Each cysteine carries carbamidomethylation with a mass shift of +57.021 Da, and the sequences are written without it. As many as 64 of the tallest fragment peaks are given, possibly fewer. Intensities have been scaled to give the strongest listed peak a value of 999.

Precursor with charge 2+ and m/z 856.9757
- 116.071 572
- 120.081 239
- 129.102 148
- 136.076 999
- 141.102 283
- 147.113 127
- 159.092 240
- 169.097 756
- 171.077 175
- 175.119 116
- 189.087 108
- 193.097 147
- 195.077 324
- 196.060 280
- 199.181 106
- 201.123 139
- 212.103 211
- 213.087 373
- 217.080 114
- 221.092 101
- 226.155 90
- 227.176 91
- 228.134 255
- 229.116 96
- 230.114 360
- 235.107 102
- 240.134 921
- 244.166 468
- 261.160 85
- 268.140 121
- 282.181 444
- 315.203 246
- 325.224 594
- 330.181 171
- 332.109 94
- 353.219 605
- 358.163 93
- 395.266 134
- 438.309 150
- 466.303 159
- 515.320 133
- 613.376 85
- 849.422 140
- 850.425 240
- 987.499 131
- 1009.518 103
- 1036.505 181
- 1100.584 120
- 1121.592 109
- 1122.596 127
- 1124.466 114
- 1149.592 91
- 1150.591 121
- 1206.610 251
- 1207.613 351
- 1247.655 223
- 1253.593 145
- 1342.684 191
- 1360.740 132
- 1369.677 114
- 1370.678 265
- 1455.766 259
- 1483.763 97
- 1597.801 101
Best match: APAIIFIDEIDSIAPK
Chance of being right: 0.99
Alternative assignments: none in contention
Mods: none | Monoisotopic mass: 1711.9396 Da | Precursor mass error: -1.6 ppm | Share of listed intensity explained: 43% | Species: Saccharomyces cerevisiae | Neutral mass: 1711.937 Da | Cleavage: one end was not made by the enzyme | Order not shown by the fragments: A1-P2, D8-D11, S12-I13
Assignments: 240.134 = b3; 169.097 = b2; 353.219 = b4; 325.224 = a4; 244.166 = y2; 282.181 = int. PAI; 141.102 = a2; 315.203 = y3; 120.081 = immonium F; 1247.655 = y11; 466.303 = b5; 438.309 = a5; 129.102 = y1-H2O; 395.266 = int. PAII; 515.320 = y5; 1360.740 = y12; 987.499 = y9; 147.113 = y1; 1100.584 = y10; 358.163 = int. IDE; 226.155 = y2-H2O; 613.376 = b6

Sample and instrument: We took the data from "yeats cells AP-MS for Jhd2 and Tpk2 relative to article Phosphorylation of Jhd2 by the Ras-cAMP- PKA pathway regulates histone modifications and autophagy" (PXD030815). Sample from Saccharomyces cerevisiae. Recorded for this sample: material: affinity-purified protein complexes from cell lysate; medium: YPD rich medium; time: grown to OD600 1.0; extract: anti-FLAG or IgG bead affinity purification, on-bead trypsin digest. The sample was digested using trypsin. Precursors were fragmented using HCD; instrument: Q Exactive HF.